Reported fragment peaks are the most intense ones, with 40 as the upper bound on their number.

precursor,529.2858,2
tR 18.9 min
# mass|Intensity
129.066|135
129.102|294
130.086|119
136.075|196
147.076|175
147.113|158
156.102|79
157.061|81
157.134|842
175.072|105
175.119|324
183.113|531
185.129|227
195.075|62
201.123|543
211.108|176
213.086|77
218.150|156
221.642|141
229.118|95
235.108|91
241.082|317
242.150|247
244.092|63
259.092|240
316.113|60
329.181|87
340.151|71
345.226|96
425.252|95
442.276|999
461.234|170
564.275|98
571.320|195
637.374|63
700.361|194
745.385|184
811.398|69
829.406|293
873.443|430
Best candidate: ALGAGNIDQAK
How sure: almost certain, 99%
Not ruled out: n/a
Precursor mass error: +0.6 ppm; Backbone bonds with an ion: 6 of 10; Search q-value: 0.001; From protein: Multidrug and toxin extrusion protein 1 (Slc47a1, Q8K0H1); Location: 323-333; Peptide ends: one end was not made by the enzyme; Residues the ladder does not order: A1-L2, G5-I7, D8-Q9
Peak annotations:
147.113,y1
218.150,y2
461.234,y4
745.385,y7
873.443,y9
185.129,b2
242.150,b3
129.102,y1-H2O
130.086,y1-NH3
201.123,y2-NH3
329.181,y3-NH3
157.134,a2

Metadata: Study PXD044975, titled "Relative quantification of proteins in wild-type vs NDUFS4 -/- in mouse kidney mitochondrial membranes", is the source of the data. The sample was taken from Mus musculus. The digestion used trypsin. Fragmentation: HCD; instrument: Q Exactive HF.